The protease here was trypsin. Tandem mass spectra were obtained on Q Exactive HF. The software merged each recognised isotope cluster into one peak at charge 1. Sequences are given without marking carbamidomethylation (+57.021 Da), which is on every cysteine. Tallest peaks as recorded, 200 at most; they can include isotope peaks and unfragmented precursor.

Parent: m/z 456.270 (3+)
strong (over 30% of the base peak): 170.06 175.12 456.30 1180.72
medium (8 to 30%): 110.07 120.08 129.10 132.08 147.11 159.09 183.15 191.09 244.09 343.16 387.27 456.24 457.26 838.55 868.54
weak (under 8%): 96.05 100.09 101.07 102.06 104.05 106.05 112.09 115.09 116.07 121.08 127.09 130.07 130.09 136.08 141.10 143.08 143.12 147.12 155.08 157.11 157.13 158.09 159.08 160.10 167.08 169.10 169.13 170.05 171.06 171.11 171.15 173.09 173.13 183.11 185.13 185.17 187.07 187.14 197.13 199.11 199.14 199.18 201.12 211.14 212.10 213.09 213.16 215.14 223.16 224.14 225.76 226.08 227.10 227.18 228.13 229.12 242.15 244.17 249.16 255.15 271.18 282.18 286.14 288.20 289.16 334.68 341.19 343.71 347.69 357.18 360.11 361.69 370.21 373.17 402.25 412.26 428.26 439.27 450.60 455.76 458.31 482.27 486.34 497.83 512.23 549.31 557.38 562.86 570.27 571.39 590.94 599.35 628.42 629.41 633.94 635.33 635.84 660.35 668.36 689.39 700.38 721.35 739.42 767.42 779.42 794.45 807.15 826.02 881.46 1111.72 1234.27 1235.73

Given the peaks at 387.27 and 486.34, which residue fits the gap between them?
They sit 99.07 apart, and that matches valine (V) (residue mass 99.07).

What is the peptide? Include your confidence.
WGERPLAAVVLR (confidence 99%)

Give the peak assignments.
{"102.06": "imm E", "112.09": "imm R-17", "157.11": "y1-18", "158.09": "y1-17", "159.09": "imm W", "160.10": "imm W 13C", "175.12": "y1", "242.15": "internal AAV", "271.18": "y2-17", "282.18": "internal PLA", "288.20": "y2", "361.69": "b6-17^2", "387.27": "y3", "450.60": "prec-17^3", "486.34": "y4", "497.83": "y9^2", "512.23": "b4-17", "557.38": "y5", "628.42": "y6", "838.55": "y8", "881.46": "b8", "1180.72": "y11"}

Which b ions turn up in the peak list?
b8.

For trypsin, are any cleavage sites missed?
None present.

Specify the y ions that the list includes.
y1, y2, y3, y4, y5, y6, y8, y9 and y11.

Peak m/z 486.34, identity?
At m/z 486.34 the ion is y4, which denotes the last 4 residues (VVLR), charge 1+.